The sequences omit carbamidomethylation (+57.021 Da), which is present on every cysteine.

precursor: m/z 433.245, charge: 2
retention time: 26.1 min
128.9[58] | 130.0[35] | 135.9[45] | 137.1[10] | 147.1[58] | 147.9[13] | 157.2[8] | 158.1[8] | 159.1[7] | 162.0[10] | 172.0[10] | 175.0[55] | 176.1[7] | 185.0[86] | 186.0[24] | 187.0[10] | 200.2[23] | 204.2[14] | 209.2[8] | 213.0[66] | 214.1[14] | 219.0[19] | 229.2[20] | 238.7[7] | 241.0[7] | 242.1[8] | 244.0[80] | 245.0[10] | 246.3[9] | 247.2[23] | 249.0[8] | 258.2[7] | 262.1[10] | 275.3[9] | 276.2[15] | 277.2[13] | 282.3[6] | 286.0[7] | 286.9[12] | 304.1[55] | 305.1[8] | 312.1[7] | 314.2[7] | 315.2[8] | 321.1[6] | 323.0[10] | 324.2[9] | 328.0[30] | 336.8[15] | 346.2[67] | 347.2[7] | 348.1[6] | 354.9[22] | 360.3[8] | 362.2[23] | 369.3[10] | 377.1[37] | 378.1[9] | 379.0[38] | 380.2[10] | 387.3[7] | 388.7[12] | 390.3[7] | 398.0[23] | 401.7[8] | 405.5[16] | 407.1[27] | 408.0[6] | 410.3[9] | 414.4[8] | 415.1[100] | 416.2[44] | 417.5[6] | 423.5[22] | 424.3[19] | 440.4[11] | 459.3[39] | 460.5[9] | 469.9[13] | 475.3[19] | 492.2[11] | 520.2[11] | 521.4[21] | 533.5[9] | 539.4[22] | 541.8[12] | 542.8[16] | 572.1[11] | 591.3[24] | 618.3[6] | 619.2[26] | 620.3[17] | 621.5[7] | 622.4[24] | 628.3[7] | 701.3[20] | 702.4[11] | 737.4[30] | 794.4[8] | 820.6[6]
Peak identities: y1 +K at 147.1, y2 +K at 275.3, y3 +A at 346.2, y4 +I at 459.3, y5 +Y at 622.4, y6 +D at 737.4, y6 2+ at 369.3, y7 +G at 794.4, b2 +AG at 128.9, b3 +D at 244.0, b4 +Y at 407.1, b5 +I at 520.2, b6 +A at 591.3, immonium Y at 135.9, b4 M+1 at 408.0
Peptide call: AGDYIAKK [secure, 99%]
Modified residues: none
Theoretical neutral mass: 864.4705 Da
Matched intensity: 26%
Bond coverage: 7 of 7
Taxon: Escherichia coli
Neutral mass: 864.475 Da

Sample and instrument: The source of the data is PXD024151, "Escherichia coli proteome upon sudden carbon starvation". The sample is from Escherichia coli. Sample details: material: cells. Enzyme: trypsin. Spectra were recorded on LTQ Orbitrap Elite using CID fragmentation. The fragment scans are low resolution (about ±0.5 m/z).